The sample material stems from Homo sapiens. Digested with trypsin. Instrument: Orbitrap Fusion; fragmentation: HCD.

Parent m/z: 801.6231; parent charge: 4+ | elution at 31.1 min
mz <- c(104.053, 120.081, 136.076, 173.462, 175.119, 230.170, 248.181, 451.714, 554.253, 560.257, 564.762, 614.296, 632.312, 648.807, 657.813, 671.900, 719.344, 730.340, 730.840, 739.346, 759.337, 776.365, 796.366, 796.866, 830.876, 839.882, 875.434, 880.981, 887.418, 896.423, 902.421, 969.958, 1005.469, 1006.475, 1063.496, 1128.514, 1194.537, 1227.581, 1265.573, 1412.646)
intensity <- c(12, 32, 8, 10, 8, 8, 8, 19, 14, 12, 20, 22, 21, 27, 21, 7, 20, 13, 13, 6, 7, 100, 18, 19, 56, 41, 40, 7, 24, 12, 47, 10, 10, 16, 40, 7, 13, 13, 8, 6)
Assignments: 175.119 = y1, 632.312 = y6, 719.344 = y7, 776.365 = y8, 875.434 = y9, 1006.475 = y10, 1063.496 = y11, 1194.537 = y12, 1265.573 = y13, 1412.646 = y14, 902.421 = b6, 451.714 = b6++, 1128.514 = b8, 564.762 = b8++, 1227.581 = b9, 614.296 = b9++, 657.813 = b10++, 739.346 = b11++, 796.366 = b12++, 839.882 = b13++, 896.423 = b14++, 969.958 = b15++, 1005.469 = b16++, 759.337 = y8-NH3, 648.807 = b10-H2O++, 730.340 = b11-H2O++, 830.876 = b13-H2O++, 887.418 = b14-H2O++, 104.053 = M immonium, 120.081 = F immonium, 136.076 = Y immonium, 230.170 = cleaved tag, 730.840 = b11-H2O++ iso1, 796.866 = b12++ iso1
Peptide call: [TMT6plex]-FSHDADPEVSYNSIFAMGMVGSGTNNAR (confident)
Modified residues: a TMT 6/10/11-plex tag on the N-terminus
Theoretical neutral mass: 3202.4651 Da
Error: -0.6 ppm
Cleavages seen: 17 of 27
Protein's organism: Homo sapiens
Precursor neutral mass: 3202.463 Da